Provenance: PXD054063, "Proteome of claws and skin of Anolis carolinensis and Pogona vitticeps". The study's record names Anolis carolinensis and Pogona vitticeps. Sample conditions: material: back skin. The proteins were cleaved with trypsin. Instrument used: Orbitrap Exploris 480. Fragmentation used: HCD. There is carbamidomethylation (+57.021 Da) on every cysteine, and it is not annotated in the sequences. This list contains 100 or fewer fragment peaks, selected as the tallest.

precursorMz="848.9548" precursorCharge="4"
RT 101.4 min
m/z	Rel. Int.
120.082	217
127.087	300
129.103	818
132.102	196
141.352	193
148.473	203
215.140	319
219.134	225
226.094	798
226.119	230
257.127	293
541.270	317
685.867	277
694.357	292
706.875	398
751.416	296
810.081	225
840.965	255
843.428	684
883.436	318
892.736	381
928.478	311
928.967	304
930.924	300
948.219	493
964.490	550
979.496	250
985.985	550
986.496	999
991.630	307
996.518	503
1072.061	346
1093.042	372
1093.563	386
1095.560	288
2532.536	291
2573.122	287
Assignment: unassigned
Observed mass: 3391.790 Da